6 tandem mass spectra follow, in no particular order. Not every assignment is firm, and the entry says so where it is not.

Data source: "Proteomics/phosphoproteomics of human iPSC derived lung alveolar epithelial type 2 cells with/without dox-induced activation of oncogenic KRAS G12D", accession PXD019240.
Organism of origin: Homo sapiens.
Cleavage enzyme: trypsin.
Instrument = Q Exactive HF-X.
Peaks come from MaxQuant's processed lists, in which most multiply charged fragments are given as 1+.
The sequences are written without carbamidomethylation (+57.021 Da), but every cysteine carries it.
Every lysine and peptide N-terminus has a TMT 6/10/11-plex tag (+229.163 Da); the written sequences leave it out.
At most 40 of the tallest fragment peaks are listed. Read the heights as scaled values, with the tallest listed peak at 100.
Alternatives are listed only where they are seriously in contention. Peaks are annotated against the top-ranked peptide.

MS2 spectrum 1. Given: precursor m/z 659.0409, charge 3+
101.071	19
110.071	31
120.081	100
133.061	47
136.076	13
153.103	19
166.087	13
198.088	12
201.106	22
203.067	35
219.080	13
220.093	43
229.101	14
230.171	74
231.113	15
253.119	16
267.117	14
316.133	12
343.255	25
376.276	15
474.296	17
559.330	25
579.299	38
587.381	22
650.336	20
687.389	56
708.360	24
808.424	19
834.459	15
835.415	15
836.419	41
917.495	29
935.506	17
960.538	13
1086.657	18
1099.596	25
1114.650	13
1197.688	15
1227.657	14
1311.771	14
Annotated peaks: -
Putative peptide: not identified

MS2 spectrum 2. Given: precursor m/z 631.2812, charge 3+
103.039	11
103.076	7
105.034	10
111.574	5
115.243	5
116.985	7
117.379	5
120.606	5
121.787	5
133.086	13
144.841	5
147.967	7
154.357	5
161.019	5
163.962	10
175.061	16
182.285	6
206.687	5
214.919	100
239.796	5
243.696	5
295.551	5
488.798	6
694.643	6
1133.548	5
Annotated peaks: -
Putative peptide: unidentified

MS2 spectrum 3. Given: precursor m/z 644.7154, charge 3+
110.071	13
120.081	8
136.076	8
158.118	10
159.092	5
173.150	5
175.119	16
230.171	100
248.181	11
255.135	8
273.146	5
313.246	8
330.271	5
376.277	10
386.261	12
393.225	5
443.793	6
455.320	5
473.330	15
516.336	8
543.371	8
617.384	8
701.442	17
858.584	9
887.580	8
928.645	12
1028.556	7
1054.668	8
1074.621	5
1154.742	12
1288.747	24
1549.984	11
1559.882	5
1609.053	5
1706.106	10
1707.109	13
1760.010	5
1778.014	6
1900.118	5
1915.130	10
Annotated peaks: -
Putative peptide: none found

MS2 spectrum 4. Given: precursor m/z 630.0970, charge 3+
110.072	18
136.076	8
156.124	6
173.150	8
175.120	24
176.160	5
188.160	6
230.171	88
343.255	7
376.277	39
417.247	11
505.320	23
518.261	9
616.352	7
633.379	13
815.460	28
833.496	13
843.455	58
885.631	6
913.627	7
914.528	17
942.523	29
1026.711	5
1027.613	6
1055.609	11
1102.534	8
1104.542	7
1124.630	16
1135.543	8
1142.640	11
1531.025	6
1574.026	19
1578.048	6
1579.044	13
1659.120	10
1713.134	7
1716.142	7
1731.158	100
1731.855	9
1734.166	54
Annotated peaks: {"y1 +K": 376.277, "y2 +E": 505.320, "b4": 913.627, "b5 +I": 1026.711, "a4": 885.631, "intact tag": 230.171}
Putative peptide: NKLVIKEK
Confidence: 80%
Alternative assignments: another sequence or form (prob. 20%)

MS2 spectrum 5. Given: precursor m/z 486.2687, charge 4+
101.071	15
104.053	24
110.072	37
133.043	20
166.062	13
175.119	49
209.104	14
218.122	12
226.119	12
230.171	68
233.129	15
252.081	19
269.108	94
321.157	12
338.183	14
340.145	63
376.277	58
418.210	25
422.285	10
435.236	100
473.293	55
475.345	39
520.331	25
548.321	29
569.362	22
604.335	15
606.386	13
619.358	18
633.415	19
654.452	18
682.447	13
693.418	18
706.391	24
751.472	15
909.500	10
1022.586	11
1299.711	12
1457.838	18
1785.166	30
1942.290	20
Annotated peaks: -
Putative peptide: unidentified

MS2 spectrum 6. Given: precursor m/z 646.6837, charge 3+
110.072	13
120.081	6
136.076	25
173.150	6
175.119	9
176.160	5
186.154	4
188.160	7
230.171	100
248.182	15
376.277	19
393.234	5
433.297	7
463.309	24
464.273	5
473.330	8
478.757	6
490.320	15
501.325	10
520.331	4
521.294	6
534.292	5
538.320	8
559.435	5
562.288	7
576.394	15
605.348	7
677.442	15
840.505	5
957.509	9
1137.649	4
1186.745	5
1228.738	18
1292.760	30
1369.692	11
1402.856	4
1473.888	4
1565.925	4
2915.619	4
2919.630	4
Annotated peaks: -
Putative peptide: no reliable match